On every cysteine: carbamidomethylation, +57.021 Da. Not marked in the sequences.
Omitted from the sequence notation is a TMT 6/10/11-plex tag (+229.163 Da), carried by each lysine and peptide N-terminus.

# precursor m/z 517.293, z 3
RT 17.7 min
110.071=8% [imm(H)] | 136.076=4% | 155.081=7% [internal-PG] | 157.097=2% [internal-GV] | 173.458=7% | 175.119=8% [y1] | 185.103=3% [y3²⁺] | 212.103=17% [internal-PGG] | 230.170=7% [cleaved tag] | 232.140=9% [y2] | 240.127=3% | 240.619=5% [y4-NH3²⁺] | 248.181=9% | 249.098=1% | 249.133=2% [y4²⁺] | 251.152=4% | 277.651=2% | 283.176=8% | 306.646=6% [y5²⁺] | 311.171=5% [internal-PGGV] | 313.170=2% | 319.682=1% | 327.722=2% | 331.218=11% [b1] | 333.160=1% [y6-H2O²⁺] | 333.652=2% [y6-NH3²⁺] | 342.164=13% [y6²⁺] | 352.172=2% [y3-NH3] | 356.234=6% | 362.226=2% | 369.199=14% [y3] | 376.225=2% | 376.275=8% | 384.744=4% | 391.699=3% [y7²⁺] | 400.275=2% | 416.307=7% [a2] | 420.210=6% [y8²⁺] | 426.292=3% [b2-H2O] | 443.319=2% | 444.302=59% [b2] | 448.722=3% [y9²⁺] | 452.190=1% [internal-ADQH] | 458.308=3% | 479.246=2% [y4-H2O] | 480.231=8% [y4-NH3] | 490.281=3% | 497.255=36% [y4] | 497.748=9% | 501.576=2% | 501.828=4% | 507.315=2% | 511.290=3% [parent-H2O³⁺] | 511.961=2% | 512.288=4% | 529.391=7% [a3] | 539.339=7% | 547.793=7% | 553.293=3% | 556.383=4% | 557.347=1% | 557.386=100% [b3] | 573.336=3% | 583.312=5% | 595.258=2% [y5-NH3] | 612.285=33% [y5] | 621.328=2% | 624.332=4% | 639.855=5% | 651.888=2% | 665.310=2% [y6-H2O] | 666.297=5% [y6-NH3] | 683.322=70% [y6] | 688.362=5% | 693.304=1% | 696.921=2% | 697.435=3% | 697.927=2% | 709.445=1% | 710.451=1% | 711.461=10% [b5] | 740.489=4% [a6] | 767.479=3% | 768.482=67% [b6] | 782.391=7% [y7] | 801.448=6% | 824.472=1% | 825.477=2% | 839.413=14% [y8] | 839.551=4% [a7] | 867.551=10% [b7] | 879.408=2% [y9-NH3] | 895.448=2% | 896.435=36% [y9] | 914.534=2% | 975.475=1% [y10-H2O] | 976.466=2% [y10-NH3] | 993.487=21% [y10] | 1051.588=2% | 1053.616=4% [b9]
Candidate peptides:
* TILPGGVADQHGR (99%)
PTMs: only the fixed ones; Matched intensity: 79%; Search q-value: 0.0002; Protein: Multiple PDZ domain protein (MPDZ, O75970); Location: 283-295; Observed mass: 1548.857 Da; Stretches of unproven order: none
Another precursor seems to contribute: HGEAVDGLYK/3 at m/z 516.29, with 376.275 y1, 539.339 y2, 553.293 b3, 624.332 b4, 709.445 y4, 824.472 y5, 895.448 b7

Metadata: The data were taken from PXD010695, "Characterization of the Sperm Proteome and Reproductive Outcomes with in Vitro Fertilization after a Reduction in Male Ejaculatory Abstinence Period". Source species: Homo sapiens. Peptides were produced with trypsin as the protease. The instrument in this experiment was Orbitrap Fusion; ions were fragmented by HCD.